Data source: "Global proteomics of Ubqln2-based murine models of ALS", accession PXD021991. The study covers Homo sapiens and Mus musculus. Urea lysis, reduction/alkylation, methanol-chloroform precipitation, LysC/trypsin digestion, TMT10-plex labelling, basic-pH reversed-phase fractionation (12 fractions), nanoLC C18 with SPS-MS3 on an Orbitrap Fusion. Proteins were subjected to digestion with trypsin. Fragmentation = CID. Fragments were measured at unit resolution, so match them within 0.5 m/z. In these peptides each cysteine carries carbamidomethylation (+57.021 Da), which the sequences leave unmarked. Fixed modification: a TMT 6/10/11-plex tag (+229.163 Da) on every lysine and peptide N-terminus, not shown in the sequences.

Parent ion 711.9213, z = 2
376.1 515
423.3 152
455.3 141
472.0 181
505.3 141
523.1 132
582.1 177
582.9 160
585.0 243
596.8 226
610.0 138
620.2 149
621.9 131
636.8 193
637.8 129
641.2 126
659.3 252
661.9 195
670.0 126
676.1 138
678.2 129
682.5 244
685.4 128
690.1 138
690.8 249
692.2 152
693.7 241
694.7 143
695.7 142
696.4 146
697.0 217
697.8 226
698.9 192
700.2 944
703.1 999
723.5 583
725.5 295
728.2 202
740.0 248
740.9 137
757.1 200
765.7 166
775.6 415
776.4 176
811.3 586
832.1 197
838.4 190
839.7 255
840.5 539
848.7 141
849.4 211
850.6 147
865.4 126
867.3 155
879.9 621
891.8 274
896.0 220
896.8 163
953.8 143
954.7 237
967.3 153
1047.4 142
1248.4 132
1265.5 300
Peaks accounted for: 376.1 is y1 +K, 523.1 is y2 +F, 723.5 is y4 +LS, 838.4 is y5 +D, 472.0 is b2 +NQ, 700.2 is b4 +ID, 1047.4 is b7 +LSF, 505.3 is y2-H2O, 703.1 is p-H2O^2+
Best hit: NQIDLSFK 98%
Modified residues: only the fixed ones
Chemical formula: C59[13C]8H109N13[15N]2O18
Intensity explained: 25%
Bonds covered: 5 of 7
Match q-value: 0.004
From protein: Glomulin (Glmn, Q8BZM1)
Measured neutral mass: 1421.828 Da
Order not fixed by the main ion series: N1-Q2, L5-S6